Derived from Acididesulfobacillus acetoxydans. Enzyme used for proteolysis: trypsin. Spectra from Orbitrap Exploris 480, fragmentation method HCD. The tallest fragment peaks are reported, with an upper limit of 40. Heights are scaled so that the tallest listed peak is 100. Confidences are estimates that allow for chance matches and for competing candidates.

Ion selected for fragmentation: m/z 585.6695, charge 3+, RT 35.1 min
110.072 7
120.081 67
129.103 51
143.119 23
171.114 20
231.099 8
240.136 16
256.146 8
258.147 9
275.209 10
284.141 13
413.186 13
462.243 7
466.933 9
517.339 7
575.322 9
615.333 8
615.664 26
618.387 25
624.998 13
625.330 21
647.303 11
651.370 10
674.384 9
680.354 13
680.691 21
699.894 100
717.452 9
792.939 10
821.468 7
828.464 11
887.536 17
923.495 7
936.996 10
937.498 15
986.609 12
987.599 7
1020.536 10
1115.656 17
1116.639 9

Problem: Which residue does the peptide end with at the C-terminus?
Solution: Lysine, i.e. K.

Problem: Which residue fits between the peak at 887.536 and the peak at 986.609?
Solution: With a residue mass of 99.068, valine (V) matches the gap of 99.073.

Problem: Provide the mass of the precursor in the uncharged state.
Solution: Applying (m/z − 1.00728) × 3 yields 1753.987 Da.

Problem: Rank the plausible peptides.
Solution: VASVPWEVTELLRQK, high

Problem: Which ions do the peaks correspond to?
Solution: 887.536 y7, 986.609 y8, 1115.656 y9, 651.370 y10^2, 699.894 y11^2, 792.939 y13^2, 828.464 y14^2, 171.114 b2, 258.147 b3, 129.103 y1-18, 240.136 b3-18, 143.119 a2, 413.186 internal PWE

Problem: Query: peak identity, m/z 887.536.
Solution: That peak, m/z 887.536, is y7: the last 7 residues (TELLRQK), charge 1+.